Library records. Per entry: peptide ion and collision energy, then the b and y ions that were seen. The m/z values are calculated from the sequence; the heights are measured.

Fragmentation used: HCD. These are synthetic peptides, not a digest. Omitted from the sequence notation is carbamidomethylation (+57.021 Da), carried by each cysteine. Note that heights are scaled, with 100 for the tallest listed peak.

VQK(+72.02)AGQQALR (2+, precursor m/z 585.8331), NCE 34
175.119 12 y1
228.134 20 b2
288.203 4 y2
359.240 6 y3
372.212 1 y7(2+)
428.250 17 b3
472.270 4 y8(2+)
487.299 7 y4
499.287 1 b4
536.299 2 y9(2+)
556.309 1 b5
615.357 5 y5
672.379 49 y6
684.367 1 b6
743.416 80 y7
943.532 100 y8
1071.591 3 y9

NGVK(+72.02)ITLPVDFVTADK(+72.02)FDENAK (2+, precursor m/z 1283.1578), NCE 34
147.113 19 y1
172.072 47 b2
218.150 15 y2
271.140 79 b3
461.235 31 y4
471.256 100 b4
576.262 27 y5
723.331 17 y6
884.425 14 y15(2+)
923.447 44 y7
1038.474 21 y8
1109.511 18 y9
1210.559 50 y10
1571.722 18 y13
1767.844 28 y15

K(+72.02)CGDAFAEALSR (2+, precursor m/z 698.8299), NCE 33
175.119 100 y1
418.175 31 b3
793.420 91 y7
864.457 100 y8
1036.506 66 y10

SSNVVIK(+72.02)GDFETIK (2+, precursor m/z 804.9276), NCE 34
147.113 58 y1
175.071 14 b2
260.197 21 y2
289.114 100 b3
361.245 35 y3
388.183 85 b4
429.240 28 b8(2+)
487.251 25 b5
490.287 20 y4
505.264 10 y8(2+)
637.356 38 y5
752.383 11 y6
809.404 92 y7
1009.520 89 y8
1122.604 91 y9
1221.672 80 y10

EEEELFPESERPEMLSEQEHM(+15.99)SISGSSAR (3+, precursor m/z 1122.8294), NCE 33
175.119 24 y1
259.092 100 b2
388.135 39 b3
477.242 13 y5
517.178 39 b4
524.746 13 y10(2+)
564.274 31 y6
630.262 29 b5
677.358 17 y7
764.390 59 y8
911.425 16 y9
1048.484 15 y10
1095.481 13 b18(2+)
1295.579 84 y23(2+)
1369.113 19 y24(2+)

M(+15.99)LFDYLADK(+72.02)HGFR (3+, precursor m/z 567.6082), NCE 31
175.119 41 y1
258.638 16 y4(2+)
261.127 59 b2
322.187 12 y2
358.696 37 y5(2+)
379.209 66 y3
408.195 23 b3
416.209 29 y6(2+)
451.728 49 y7(2+)
508.270 51 y8(2+)
516.268 70 y4
523.222 9 b4
589.801 49 y9(2+)
647.315 25 y10(2+)
686.285 1 b5
716.384 37 y5
720.849 39 y11(2+)
777.391 4 y12(2+)
799.370 5 b6
831.411 60 y6
870.407 3 b7
902.448 100 y7
985.434 1 b8
1015.532 33 y8
1178.595 11 y9
1185.550 3 b9
1293.622 6 y10
1440.691 1 y11

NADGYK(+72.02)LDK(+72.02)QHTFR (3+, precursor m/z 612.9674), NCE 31
175.119 43 y1
186.087 100 b2
280.651 5 y4(2+)
301.114 23 b3
322.187 30 y2
358.136 7 b4
423.235 45 y3
444.738 20 y6(2+)
502.251 33 y7(2+)
521.199 4 b5
558.793 53 y8(2+)
560.294 48 y4
639.304 2 b10(2+)
658.852 76 y9(2+)
688.353 29 y5
721.315 1 b6
740.383 28 y10(2+)
768.894 66 y11(2+)
826.407 51 y12(2+)
834.399 2 b7
861.926 12 y13(2+)
888.469 21 y6
1003.496 66 y7
1116.580 67 y8
1316.696 17 y9

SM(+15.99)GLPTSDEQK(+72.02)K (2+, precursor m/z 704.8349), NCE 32
147.113 6 y1
235.075 32 b2
292.096 84 b3
347.229 7 y2
405.180 14 b4
475.287 2 y3
502.233 1 b5
502.748 13 y8(2+)
559.290 2 y9(2+)
603.281 1 b6
604.330 4 y4
690.313 1 b7
719.357 2 y5
805.340 1 b8
806.389 6 y6
907.437 6 y7
1004.490 100 y8
1117.573 2 y9
1174.595 10 y10
1262.557 1 b11

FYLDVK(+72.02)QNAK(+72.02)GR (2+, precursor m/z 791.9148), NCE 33
175.119 16 y1
232.140 29 y2
311.139 73 b2
424.223 7 b3
432.257 17 y3
473.259 6 y7(2+)
503.294 15 y4
522.793 3 y8(2+)
539.250 19 b4
617.337 37 y5
638.318 3 b5
718.381 2 y11(2+)
745.395 65 y6
945.511 100 y7
1044.580 50 y8
1159.607 95 y9
1272.691 49 y10
1435.754 3 y11